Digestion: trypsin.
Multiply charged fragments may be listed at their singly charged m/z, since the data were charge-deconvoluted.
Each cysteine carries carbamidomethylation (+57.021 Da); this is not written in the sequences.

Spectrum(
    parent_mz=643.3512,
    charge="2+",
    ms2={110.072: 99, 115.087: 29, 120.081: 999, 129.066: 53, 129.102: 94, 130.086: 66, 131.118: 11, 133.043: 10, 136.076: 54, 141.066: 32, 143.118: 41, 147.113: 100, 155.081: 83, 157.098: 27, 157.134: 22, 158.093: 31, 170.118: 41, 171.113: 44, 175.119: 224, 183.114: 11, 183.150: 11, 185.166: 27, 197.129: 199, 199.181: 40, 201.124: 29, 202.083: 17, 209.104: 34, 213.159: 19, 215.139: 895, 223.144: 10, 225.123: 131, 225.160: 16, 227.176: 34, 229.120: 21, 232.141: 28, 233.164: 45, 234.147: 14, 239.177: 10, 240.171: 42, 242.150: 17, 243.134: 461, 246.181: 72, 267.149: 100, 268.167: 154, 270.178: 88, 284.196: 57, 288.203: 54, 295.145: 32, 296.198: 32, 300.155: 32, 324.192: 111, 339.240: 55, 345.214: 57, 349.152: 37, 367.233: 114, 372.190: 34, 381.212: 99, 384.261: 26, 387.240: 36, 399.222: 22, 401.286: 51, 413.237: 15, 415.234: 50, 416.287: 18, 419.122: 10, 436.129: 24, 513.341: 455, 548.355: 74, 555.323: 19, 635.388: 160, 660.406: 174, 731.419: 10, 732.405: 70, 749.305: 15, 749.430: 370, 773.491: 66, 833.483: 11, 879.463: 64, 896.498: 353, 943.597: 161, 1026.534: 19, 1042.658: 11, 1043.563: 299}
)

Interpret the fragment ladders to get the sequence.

Taking the precursor at m/z 643.3512 with its charge of 2+, we get a neutral mass of 1284.688 Da.

y series (read from the C-terminus; start 19.018, water plus a proton):
y1 175.119: +156.101 = R
y2 288.203: +113.084 = L/I
y3 401.286: +113.083 = L/I
y4 548.355: +147.069 = F
y5 635.388: +87.033 = S
y6 749.430: +114.042 = N
y7 896.498: +147.068 = F
y8 1043.563: +147.065 = F
The whole peptide (MH+) lies 242.13 above the last y ion, matching tentatively E + L/I, or K + N, order unknown

Result: [gap 242.13]FFNSFLLR, incomplete where a mass is shown. Leu and Ile weigh the same, so both are written L.

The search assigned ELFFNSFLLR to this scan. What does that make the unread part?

EL accounts for the 242.13 gap (calc. 242.127).
Peptide mass: 1284.687 Da (calculated).

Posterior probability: 0.99
Peaks accounted for:
175.119,y1+
288.203,y2+
401.286,y3+
548.355,y4+
635.388,y5+
749.430,y6+
896.498,y7+
1043.563,y8+
243.134,b2+
158.093,y1-NH3+
384.261,y3-NH3+
731.419,y6-H2O+
732.405,y6-NH3+
1026.534,y8-NH3+
225.123,b2-H2O+
372.190,b3-H2O+
215.139,a2+
199.181,LL-CO internal
202.083,NS internal
227.176,LL internal
267.149,FF-CO internal
295.145,FF internal
349.152,FNS internal
120.081,immonium F